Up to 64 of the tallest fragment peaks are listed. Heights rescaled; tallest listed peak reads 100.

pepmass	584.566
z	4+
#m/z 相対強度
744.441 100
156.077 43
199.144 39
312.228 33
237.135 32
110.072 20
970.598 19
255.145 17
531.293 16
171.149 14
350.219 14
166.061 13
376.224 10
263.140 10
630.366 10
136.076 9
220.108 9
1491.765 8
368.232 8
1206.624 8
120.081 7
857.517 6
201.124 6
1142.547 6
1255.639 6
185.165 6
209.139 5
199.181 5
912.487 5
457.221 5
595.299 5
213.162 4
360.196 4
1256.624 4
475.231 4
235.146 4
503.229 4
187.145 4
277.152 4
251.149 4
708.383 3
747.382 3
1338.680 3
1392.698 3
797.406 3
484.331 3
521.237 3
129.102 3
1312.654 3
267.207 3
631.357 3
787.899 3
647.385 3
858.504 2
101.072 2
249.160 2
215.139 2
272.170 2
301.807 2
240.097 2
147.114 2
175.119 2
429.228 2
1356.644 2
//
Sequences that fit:
  VHLTENGLRADIGDTIVYLVH, good
Mods: none; Elemental formula: C104H167N29O32; Share of listed intensity explained: 35%; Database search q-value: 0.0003; From protein: Leucine--tRNA ligase, cytoplasmic (Lars1, Q5PPJ6); Protein's organism: Rattus norvegicus; Order not fixed by the main ion series: V1-H2, T4-D11, I12-D14, T15-I16
Peaks accounted for:
ion	m/z
immonium H	110.072
immonium Y	136.076
y1	156.077
a2	209.139
b2	237.135
y2	255.145
b3	350.219
y3	368.232
internal IVY	376.224
y4	531.293
b11-NH3++	595.299
y5	630.366
b15-H2O++	787.899
b11	1206.624
b14	1491.765

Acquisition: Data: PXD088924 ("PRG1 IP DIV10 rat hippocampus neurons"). The sample derives from Rattus norvegicus. Sample details: material: primary hippocampal neurons, immunoprecipitate; time: 10 days in vitro. Proteins were subjected to digestion with trypsin. Instrument used: Q Exactive HF-X. The peak lists were processed by MaxQuant, which moves fragments of known charge to their 1+ m/z.